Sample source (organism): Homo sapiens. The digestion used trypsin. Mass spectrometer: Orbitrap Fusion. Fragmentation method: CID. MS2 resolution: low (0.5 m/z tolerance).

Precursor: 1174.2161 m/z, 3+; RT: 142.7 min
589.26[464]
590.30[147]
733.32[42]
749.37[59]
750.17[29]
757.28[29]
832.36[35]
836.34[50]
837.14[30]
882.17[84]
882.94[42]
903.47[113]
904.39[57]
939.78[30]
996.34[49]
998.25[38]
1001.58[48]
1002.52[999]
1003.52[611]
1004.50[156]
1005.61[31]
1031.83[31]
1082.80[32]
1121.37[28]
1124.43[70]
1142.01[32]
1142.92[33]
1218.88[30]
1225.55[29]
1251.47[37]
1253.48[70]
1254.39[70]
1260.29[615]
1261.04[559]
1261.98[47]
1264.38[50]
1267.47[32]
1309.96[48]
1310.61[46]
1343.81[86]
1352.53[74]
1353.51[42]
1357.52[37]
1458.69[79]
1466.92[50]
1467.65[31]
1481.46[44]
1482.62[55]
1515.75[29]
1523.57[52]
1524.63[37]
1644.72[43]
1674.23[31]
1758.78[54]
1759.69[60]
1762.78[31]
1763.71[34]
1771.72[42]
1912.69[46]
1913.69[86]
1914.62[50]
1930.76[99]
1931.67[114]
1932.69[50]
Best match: (+229.16)-GISMDVAVPEETGQDPALEVEQC(+57.02)SC(+57.02)PPGYR
Conf.: 0.99
Modifications: a TMT 6/10/11-plex tag on the N-terminus, carbamidomethylation on C23 and carbamidomethylation on C25
Chemical formula: C145[13C]4H235N38[15N]O53S3
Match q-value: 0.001
Precursor neutral mass: 3519.626 Da
Order taken from the database: G1-D5, P9-E11, Q14-D15, P16-L18, P26-R30
Peak assignments:
589.26[464] (y5)
590.30[147] (y5 13C)
733.32[42] (b5)
749.37[59] (y6)
750.17[29] (unassigned)
757.28[29] (unassigned)
832.36[35] (b6)
836.34[50] (y7)
837.14[30] (y7 13C)
882.17[84] (y15²⁺)
882.94[42] (unassigned)
903.47[113] (b7)
904.39[57] (b7 13C)
939.78[30] (unassigned)
996.34[49] (y8)
998.25[38] (unassigned)
1001.58[48] (unassigned)
1002.52[999] (b8)
1003.52[611] (unassigned)
1004.50[156] (unassigned)
1005.61[31] (unassigned)
1031.83[31] (y18²⁺)
1082.80[32] (unassigned)
1121.37[28] (unassigned)
1124.43[70] (y9)
1142.01[32] (unassigned)
1142.92[33] (unassigned)
1218.88[30] (unassigned)
1225.55[29] (unassigned)
1251.47[37] (unassigned)
1253.48[70] (y10)
1254.39[70] (unassigned)
1260.29[615] (y22²⁺)
1261.04[559] (unassigned)
1261.98[47] (unassigned)
1264.38[50] (unassigned)
1267.47[32] (unassigned)
1309.96[48] (unassigned)
1310.61[46] (unassigned)
1343.81[86] (unassigned)
1352.53[74] (y11)
1353.51[42] (y11 13C)
1357.52[37] (b11)
1458.69[79] (b12)
1466.92[50] (unassigned)
1467.65[31] (unassigned)
1481.46[44] (y12)
1482.62[55] (unassigned)
1515.75[29] (b13)
1523.57[52] (unassigned)
1524.63[37] (unassigned)
1644.72[43] (unassigned)
1674.23[31] (unassigned)
1758.78[54] (b15)
1759.69[60] (b15 13C)
1762.78[31] (y15)
1763.71[34] (y15 13C)
1771.72[42] (unassigned)
1912.69[46] (unassigned)
1913.69[86] (unassigned)
1914.62[50] (unassigned)
1930.76[99] (unassigned)
1931.67[114] (unassigned)
1932.69[50] (unassigned)